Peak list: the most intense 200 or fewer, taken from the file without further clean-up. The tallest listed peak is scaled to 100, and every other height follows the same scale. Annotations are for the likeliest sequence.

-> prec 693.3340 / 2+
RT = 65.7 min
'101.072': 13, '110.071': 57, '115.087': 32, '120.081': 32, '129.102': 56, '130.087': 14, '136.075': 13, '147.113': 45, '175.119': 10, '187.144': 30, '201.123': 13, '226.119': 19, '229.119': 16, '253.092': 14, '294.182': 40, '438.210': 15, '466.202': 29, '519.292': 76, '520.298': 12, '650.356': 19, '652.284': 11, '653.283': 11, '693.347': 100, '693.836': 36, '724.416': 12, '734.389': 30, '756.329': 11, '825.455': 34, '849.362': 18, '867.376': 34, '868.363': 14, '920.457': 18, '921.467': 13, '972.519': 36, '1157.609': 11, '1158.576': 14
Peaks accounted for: 147.113 is y1 +K, 294.182 is y2 +F, 519.292 is y4 +PQ, 734.389 is y6 +SQ, 920.457 is y7 +W, 466.202 is b4, 652.284 is b5 +W, 867.376 is b7 +SQ, 129.102 is y1-H2O, 130.087 is y1-NH3, 849.362 is b7-H2O, 438.210 is a4, 226.119 is internal QP, 253.092 is internal DH, 101.072 is Q immonium, 110.071 is H immonium, 120.081 is F immonium, 520.298 is y4 13C, 921.467 is y7 13C
Candidate peptides:
1. VNDHWSQPQFK [confident, 99%]
Mods: none
Formula: C63H88N18O18
Calculated mass: 1384.6524 Da
Matched intensity: 57%
Residues the ladder does not order: V1-H4, S6-Q7, P8-Q9

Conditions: Proteins were proteolysed with trypsin. MS/MS acquired on Q Exactive.